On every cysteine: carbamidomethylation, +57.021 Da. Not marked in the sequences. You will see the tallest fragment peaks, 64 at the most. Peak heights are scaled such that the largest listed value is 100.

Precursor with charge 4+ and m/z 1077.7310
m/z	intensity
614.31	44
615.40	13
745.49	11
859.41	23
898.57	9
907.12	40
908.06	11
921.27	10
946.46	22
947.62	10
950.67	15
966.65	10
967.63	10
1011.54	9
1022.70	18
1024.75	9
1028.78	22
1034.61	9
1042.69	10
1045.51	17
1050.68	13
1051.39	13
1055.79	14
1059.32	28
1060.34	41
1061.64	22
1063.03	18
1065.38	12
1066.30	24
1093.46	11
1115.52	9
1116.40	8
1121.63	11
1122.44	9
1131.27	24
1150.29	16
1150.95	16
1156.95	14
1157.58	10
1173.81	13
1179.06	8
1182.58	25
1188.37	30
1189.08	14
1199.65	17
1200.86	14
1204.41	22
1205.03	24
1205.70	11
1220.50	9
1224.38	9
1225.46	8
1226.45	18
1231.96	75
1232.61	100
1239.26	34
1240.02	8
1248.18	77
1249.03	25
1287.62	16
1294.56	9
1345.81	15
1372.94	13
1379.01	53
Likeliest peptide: AHDDVADRNYGDETEEDSQLFSPPPPLSMFSNMPDQVR at M+1 (85%)
Formula: C183H272N50O67S2 | Bond coverage: 10 of 37 | Neutral mass: 4306.895 Da (M+1 peak)
Assignments:
  614.31 y(5)
  615.40 y(5) 13C
  745.49 y(6)
  859.41 y(7)
  907.12 y(16) 2+
  946.46 y(8)
  947.62 y(8) 13C
  1093.46 y(9)
  1131.27 b(20) 2+
  1157.58 b(10)
  1188.37 y(21) 2+ or b(32) 3+
  1204.41 b(21) 2+
  1224.38 y(10)
  1225.46 y(10) 13C
  1231.96 b(33) 3+
  1239.26 b(22)-H2O 2+
  1248.18 b(22) 2+
  1294.56 y(11)-NH3

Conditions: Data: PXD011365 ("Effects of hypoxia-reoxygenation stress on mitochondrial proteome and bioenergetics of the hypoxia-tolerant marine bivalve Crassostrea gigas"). The sample analysed here came from Magallana gigas. Recorded for this sample: material: gill mitochondria; extract: phosphoprotein-enriched mitochondrial proteins. The protease used was trypsin. Expect fragment mass errors of up to 0.5 m/z.